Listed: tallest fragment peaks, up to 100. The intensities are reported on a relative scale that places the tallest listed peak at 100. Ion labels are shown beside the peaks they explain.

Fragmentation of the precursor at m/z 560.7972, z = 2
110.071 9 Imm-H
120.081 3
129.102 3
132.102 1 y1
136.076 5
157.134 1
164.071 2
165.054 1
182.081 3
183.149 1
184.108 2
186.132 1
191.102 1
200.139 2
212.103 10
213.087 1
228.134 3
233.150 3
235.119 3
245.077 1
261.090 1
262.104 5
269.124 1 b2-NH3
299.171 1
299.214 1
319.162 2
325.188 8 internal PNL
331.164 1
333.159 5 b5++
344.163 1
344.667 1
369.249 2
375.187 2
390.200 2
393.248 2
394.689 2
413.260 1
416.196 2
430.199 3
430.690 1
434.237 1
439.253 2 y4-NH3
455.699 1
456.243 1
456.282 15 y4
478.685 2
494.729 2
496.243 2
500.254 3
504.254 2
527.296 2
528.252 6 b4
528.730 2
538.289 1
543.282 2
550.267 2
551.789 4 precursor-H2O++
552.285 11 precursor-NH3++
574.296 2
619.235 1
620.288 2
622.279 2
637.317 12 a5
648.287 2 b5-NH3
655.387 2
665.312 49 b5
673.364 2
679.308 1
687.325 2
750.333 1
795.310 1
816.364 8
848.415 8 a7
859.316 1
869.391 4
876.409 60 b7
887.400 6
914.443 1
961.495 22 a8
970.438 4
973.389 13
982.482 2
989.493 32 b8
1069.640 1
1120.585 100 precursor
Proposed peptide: RENQHPNLL 90%
Elemental formula: C47H77N17O15 | Mass error: +1.2 ppm | Share of listed intensity explained: 69% | Organism: Homo sapiens | Observed mass: 1119.580 Da | Stretches of unproven order: R1-Q4, P6-N7

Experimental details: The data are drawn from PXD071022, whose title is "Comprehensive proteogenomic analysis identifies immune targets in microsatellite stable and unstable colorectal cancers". Organism(s): Homo sapiens. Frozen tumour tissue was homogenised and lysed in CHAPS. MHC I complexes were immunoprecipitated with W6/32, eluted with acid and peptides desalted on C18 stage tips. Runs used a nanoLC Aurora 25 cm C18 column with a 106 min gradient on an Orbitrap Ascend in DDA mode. Sample details: material: primary tumor tissue (large intestine); clinical group: colorectal adenocarcinoma; extract: HLA class I peptides (W6/32 immunoprecipitation). Keep in mind that nobody digested this sample with a protease before measuring it. The instrument was Orbitrap Ascend.